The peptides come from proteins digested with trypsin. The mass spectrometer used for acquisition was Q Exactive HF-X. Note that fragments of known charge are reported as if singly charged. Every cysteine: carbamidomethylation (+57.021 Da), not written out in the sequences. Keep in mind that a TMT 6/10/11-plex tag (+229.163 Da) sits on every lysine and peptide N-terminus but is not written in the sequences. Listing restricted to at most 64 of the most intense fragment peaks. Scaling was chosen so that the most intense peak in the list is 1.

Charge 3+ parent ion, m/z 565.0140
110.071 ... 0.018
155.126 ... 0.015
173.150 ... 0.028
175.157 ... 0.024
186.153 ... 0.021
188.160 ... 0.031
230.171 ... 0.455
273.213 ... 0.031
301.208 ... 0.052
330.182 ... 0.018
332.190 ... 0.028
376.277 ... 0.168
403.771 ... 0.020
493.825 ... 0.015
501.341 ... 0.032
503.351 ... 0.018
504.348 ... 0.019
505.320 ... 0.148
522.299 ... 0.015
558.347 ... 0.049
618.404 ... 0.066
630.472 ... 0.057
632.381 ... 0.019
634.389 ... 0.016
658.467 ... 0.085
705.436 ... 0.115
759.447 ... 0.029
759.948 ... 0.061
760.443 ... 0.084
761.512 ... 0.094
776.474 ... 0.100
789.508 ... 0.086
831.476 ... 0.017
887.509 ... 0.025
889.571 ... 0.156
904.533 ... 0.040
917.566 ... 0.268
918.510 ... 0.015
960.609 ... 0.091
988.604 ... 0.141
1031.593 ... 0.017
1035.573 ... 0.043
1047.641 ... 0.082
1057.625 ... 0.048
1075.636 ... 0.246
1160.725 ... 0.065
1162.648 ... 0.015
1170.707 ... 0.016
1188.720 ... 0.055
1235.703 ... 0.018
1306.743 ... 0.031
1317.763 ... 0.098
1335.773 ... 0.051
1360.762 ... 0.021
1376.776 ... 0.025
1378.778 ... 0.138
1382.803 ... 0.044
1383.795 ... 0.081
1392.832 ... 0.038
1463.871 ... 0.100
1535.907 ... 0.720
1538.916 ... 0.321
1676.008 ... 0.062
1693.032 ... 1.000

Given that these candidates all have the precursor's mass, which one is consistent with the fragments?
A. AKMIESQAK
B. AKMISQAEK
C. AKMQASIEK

C

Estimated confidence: firm, 99%
Interpreted peaks: y1 at 376.277; y2 at 505.320; y3 at 618.404; y4 at 705.436; y5 at 776.474; y6 at 904.533; y7 at 1035.573; y8 at 1392.832; b1 at 301.208; b2 at 658.467; b3 at 789.508; b4 at 917.566; b5 at 988.604; b6 at 1075.636; b7 at 1188.720; b8 at 1317.763; y5-NH3 at 759.447; y6-NH3 at 887.509; b6-H2O at 1057.625; b7-H2O at 1170.707; a1 at 273.213; a2 at 630.472; a3 at 761.512; a4 at 889.571; a5 at 960.609; a6 at 1047.641; a7 at 1160.725; prec at 1693.032; intact tag at 230.171